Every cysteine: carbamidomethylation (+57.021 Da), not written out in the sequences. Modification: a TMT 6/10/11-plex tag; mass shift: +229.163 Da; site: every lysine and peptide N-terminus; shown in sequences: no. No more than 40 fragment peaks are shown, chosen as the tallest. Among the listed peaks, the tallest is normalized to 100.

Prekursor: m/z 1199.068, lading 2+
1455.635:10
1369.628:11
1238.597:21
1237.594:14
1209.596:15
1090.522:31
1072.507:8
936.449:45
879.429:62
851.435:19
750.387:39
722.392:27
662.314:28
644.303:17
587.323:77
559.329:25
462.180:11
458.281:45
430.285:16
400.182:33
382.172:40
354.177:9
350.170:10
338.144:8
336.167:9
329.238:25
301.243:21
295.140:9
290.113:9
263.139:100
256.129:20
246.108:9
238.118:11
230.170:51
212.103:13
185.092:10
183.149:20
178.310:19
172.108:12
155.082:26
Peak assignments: 263.139 is y2 +PF, 350.170 is y3 +S, 662.314 is y7, 329.238 is b1 +V, 458.281 is b2 +E, 587.323 is b3 +E, 750.387 is b4 +Y, 879.429 is b5 +E, 936.449 is b6 +G, 1090.522 is b8 +PG, 1237.594 is b9 +F, 644.303 is y7-H2O, 1072.507 is b8-H2O, 301.243 is a1, 430.285 is a2, 559.329 is a3, 722.392 is a4, 851.435 is a5, 1209.596 is a9, 155.082 is int GP, 185.092 is int SP, 212.103 is int GPG, 238.118 is int PGT-H2O, 246.108 is int TGS, 256.129 is int PGT, 400.182 is int PGTGS, 462.180 is int PGFC, 230.170 is intact tag, 1238.597 is b9 13C
Peptide: VEEYEGPGFCGPLAPGTGSPF, almost certain
Modifications: only the fixed ones; Molecular formula: C106[13C]4H158N23[15N]O34S; Calculated mass: 2396.1198 Da; Matched intensity: 84%; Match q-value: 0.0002; From protein: Mucin-2 (Fcgbp, E9Q9C6); Residues: 1449-1469; Protein's organism: Mus musculus; Termini: one end was not made by the enzyme; Stretches of unproven order: P7-G8, C10-A14, P15-G18, P20-F21

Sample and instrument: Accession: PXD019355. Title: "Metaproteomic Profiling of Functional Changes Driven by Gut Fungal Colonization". Taxon: Mus musculus. enzyme=trypsin. Acquisition details: instrument Orbitrap Fusion Lumos, fragmentation HCD.